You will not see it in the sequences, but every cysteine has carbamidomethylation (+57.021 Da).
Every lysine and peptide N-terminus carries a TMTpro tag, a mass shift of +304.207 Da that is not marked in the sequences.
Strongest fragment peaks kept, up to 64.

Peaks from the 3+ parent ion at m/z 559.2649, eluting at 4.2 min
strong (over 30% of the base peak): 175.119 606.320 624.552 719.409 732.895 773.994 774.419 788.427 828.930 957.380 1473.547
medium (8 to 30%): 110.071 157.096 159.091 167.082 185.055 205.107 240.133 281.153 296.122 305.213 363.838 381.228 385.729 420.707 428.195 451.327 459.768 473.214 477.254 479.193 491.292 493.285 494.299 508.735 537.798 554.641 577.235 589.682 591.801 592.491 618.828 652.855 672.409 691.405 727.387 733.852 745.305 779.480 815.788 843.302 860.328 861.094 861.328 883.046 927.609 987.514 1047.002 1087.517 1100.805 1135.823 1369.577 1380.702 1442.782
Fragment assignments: 606.32 b2 | 957.38 y8 | 719.41 b3 | 175.12 y1 | 745.31 y6 | 110.07 imm. H | 843.30 y7-NH3 | 691.41 a3 | 860.33 y7 | 491.29 b1 | 479.19 y8++ | 305.21 tag ion | 159.09 imm. W
Potential peptides:
1. WDIPDGTDCHR - firm
Molecular formula: C65[13C]7H107N19[15N]2O23S
Theoretical neutral mass: 1674.7745 Da
Intensity explained: 23%
Backbone bonds with an ion: 6 of 10
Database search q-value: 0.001
Protein: NADH dehydrogenase [ubiquinone] 1 alpha subcomplex subunit 11 (NDUFA11, Q86Y39)
Taxon: Homo sapiens
Termini: one end was not made by the enzyme
Stretches of unproven order: G6-H10

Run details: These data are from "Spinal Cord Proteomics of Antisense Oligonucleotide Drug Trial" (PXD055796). Sample source (organism): Homo sapiens. Sample conditions: run type: fraction series; material: spinal cord tissue; extract: high-pH reversed-phase peptide fraction; fraction: 55. Enzymatic digestion was performed using trypsin. Acquired on Orbitrap Astral with HCD.